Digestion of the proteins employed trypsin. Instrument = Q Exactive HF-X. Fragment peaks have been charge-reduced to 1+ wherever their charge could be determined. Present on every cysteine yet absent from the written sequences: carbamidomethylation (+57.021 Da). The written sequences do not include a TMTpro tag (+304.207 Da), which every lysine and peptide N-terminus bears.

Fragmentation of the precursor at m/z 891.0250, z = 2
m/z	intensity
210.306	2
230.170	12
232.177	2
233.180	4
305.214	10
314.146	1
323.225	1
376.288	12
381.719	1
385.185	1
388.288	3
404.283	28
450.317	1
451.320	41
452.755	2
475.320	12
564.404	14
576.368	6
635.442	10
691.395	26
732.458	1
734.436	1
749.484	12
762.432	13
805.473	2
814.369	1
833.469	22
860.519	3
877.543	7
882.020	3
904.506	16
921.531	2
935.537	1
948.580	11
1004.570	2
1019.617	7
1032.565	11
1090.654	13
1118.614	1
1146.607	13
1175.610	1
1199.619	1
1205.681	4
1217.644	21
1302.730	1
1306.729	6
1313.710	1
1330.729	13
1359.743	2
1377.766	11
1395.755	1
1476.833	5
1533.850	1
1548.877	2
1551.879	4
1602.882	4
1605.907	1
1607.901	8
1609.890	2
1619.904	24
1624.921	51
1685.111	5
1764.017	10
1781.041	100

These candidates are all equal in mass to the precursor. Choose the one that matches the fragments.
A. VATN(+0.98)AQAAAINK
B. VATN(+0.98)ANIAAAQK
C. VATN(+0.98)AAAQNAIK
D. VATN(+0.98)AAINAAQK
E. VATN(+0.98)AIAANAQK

The answer is C.

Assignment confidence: 99%
Ions assigned: 305.21 intact tag | 314.15 int AQN | 376.29 a(1) | 385.19 int AAQN | 404.28 b(1) | 451.32 y(1) | 475.32 b(2) | 564.40 y(2) | 576.37 b(3) | 635.44 y(3) | 691.40 b(4) | 732.46 y(4)-NH3 | 734.44 a(5) | 749.48 y(4) | 762.43 b(5) | 805.47 a(6) | 833.47 b(6) | 860.52 y(5)-NH3 | 877.54 y(5) | 882.02 precursor-H2O^2 | 904.51 b(7) | 948.58 y(6) | 1004.57 a(8) | 1019.62 y(7) | 1032.57 b(8) | 1090.65 y(8) | 1118.61 a(9) | 1146.61 b(9) | 1205.68 y(9) | 1217.64 b(10) | 1302.73 a(11) | 1306.73 y(10) | 1313.71 b(11)-NH3 | 1330.73 b(11) | 1377.77 y(11) | 1781.04 precursor